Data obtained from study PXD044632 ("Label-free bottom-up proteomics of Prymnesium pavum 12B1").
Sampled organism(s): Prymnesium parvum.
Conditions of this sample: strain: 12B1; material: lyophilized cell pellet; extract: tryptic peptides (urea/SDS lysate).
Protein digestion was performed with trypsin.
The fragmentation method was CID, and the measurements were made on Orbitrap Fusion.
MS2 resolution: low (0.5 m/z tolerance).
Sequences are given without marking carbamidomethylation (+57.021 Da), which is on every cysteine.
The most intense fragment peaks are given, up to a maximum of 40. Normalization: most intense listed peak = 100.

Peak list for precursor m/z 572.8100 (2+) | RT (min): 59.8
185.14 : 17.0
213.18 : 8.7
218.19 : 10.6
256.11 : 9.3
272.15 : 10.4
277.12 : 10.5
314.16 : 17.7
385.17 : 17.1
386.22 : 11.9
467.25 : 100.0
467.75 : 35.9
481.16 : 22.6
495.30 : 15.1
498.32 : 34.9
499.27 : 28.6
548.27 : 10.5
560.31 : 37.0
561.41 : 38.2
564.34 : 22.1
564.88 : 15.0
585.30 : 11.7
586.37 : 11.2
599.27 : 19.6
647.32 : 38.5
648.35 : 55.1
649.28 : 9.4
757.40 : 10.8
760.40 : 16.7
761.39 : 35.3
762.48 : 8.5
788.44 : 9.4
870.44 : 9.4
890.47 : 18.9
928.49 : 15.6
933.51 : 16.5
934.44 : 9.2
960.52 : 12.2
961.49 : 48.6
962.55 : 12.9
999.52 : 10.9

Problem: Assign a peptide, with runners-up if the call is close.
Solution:
1) ALAELSGDGIAK (almost certain)

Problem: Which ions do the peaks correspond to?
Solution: y7 = 647.32 | y6 = 560.31 | b5 = 498.32 | y3-NH3 = 314.16 | b4 = 385.17 | b2 = 185.14 | y8 = 760.40 | y10 = 960.52 | b6 = 585.30 | b8 = 757.40 | y2 = 218.19 | b3 = 256.11

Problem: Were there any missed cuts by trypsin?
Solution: No missed cleavages.